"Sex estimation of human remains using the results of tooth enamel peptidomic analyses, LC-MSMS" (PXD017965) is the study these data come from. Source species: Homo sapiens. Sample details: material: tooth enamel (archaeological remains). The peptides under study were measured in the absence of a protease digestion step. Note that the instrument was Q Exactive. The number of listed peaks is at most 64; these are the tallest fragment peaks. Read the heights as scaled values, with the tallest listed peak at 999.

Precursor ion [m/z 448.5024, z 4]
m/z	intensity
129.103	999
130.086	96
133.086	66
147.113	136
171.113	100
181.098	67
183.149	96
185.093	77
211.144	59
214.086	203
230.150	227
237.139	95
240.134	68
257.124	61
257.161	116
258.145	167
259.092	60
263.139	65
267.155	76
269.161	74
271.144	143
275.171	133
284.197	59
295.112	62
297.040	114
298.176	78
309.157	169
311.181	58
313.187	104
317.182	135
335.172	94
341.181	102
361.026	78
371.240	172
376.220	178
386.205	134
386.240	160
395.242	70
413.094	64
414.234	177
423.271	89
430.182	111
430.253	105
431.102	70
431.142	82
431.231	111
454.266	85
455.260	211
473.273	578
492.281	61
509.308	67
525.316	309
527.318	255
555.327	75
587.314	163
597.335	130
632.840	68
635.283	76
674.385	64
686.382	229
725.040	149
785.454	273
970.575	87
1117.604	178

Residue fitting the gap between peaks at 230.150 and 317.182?
With a residue mass of 87.032, serine (S) matches the gap of 87.032.

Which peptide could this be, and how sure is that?
1. TKSPLFM(ox)GKVVNPTQK, very high, 99%

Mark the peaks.
y1-H2O	129.10
y4	473.27
y7	785.45
b5	527.32
y6	686.38
b2	230.15
y4-H2O	455.26
y3	376.22
y10	1117.60
b4	414.23
y2-NH3	258.15
y5	587.31
a4	386.24
y1	147.11
b3	317.18
y2	275.17
y2-H2O	257.16
int(KSP)	313.19
int(PL-CO)	183.15
y1-NH3	130.09
y4++	237.14
y9	970.58
int(SPL)	298.18
int(SP)	185.09
y11++	632.84
b5-H2O	509.31
b6	674.39
int(FM(ox))	295.11
y13+++	492.28
int(PL)	211.14

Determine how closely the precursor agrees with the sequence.
Calculated m/z 448.5013 implies an error of +2.5 ppm.